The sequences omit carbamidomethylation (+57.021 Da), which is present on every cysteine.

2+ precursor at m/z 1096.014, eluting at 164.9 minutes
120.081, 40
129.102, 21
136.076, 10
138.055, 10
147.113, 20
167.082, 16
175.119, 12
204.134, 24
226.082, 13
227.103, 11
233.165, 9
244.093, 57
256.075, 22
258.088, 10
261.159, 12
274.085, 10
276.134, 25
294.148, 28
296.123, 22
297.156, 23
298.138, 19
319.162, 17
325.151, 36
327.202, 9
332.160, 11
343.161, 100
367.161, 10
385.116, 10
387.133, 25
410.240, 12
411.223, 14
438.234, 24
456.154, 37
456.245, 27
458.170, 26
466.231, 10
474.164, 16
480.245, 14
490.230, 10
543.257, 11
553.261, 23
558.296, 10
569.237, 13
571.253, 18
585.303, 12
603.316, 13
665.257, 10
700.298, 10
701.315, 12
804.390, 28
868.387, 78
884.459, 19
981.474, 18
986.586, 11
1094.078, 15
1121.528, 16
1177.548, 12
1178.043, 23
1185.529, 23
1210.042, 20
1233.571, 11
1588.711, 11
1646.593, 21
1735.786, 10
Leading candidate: ENVIFFQQGM[+15.9949]LPAM[+15.9949]SFDGK (99%)
Calculated monoisotopic mass: 2190.0126 Da | Share of listed intensity explained: 55% | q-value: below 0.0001 | Organism: Homo sapiens | Measured neutral mass: 2190.013 Da
Annotation: 147.113 -> y(1) +K, 204.134 -> y(2) +G, 319.162 -> y(3) +D, 466.231 -> y(4) +F, 553.261 -> y(5) +S, 700.298 -> y(6) +M[+15.9949], 868.387 -> y(8) +PA, 981.474 -> y(9) +L, 1185.529 -> y(11) +GM[+15.9949], 1588.711 -> y(14) +FQQ, 1735.786 -> y(15) +F, 244.093 -> b(2) +EN, 343.161 -> b(3) +V, 456.245 -> b(4) +I, 603.316 -> b(5) +F, 129.102 -> y(1)-18, 804.390 -> y(8)-64, 1121.528 -> y(11)-64, 226.082 -> b(2)-18, 325.151 -> b(3)-18, 438.234 -> b(4)-18, 585.303 -> b(5)-18, 233.165 -> int. IF-28, 261.159 -> int. IF, 276.134 -> int. FQ, 327.202 -> int. NVI, 665.257 -> int. PAM[+15.9949]SFD, 120.081 -> immonium F

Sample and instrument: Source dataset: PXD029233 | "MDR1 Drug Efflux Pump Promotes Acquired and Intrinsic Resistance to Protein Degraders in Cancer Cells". Sample source (organism): Homo sapiens. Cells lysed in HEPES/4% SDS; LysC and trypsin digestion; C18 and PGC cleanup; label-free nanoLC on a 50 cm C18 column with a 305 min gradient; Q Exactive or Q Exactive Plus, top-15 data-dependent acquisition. Recorded for this sample: strain: SUM159; material: cancer cells; resistance: MZ1-resistant; extract: total proteome. Proteins were subjected to digestion with trypsin. For these spectra the fragmentation method was HCD.